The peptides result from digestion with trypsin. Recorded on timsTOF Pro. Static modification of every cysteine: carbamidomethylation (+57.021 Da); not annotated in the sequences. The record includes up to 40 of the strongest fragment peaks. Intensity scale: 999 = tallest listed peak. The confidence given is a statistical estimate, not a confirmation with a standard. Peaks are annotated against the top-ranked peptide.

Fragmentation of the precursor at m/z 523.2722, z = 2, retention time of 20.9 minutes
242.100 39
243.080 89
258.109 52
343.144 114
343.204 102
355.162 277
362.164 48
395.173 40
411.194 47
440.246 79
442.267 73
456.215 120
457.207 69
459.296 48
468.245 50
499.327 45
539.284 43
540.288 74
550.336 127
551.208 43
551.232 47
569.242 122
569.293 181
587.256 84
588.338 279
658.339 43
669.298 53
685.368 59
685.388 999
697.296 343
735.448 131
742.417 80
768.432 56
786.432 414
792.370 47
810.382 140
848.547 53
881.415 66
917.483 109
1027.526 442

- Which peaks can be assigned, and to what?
  y4	459.30
y5 +E	588.34
y6 +P	685.39
y6²⁺	343.20
y7 +T	786.43
y8 +M	917.48
b5	587.26
y4-NH3	442.27
y7-H2O	768.43
b2-H2O	242.10
b2-NH3	243.08
b3-H2O	343.14
b5-H2O	569.24
b6-H2O	697.30
b7-H2O	810.38
b8-H2O	881.42
EQ internal	258.11
PEQ internal	355.16
TPEQ internal	456.22
PEQI internal	468.25
PEQIA internal	539.28

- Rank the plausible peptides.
  QMTPEQIAK
Confidence in the match: near certain
Also possible: none found

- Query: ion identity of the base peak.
  m/z 685.388 corresponds to y6, i.e. the last 6 residues (PEQIAK), charge 1+.

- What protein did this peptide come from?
  Acetohydroxy-acid reductoisomerase (EDS130_LOCUS11220, A0A814BP59, Adineta ricciae), residues 212 to 220; number of other genes with the same peptide: 8.

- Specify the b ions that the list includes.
  b5.

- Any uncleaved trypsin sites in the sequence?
  There are none.